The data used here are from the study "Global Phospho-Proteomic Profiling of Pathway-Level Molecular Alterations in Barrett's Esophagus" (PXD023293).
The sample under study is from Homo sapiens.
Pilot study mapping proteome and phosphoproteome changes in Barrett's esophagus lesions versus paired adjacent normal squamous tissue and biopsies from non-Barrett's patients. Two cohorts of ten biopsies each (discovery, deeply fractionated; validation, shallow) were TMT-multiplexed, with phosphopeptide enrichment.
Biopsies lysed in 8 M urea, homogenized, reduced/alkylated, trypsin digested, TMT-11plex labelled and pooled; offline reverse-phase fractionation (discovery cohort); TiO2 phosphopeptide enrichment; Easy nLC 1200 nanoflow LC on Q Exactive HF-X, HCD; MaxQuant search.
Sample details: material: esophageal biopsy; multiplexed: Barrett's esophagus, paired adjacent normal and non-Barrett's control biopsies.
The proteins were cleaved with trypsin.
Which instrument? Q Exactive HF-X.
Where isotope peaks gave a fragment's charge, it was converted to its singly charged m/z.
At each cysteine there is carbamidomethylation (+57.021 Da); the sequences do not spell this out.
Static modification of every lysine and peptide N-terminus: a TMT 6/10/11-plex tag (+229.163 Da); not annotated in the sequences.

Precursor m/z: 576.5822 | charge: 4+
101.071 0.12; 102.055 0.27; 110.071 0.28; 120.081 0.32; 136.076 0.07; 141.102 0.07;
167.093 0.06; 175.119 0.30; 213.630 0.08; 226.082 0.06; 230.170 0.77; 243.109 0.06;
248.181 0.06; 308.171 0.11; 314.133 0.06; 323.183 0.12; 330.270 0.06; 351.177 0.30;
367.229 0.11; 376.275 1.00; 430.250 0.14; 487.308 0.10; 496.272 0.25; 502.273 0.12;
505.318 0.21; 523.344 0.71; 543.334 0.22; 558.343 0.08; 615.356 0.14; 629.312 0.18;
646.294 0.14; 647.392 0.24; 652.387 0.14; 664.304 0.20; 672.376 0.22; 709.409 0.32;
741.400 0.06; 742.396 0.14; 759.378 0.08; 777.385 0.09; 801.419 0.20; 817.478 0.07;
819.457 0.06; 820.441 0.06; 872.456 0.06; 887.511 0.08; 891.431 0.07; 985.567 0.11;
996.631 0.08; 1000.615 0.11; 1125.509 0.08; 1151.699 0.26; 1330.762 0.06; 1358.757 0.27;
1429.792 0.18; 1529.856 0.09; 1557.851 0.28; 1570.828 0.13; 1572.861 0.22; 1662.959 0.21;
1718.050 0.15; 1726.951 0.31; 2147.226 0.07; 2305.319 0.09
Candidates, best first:
- EALEEAEKAQVAAEK [99%]
Mods: only the fixed ones | Monoisotopic mass: 2302.2989 Da | Share of listed intensity explained: 40% | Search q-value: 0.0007 | Species: Homo sapiens | Observed mass: 2302.300 Da | Order not fixed by the main ion series: E1-A2, E7-K8
Fragment assignments: immonium Q at 101.071 | immonium E at 102.055 | intact tag at 230.170 | y1 at 376.275 | b2 at 430.250 | y2-H2O at 487.308 | y2 at 505.318 | b3 at 543.334 | y3-H2O at 558.343 | y4 at 647.392 | b4 at 672.376 | b5 at 801.419 | b6 at 872.456 | a8 at 1330.762 | b8 at 1358.757 | b9 at 1429.792 | a10 at 1529.856 | b10 at 1557.851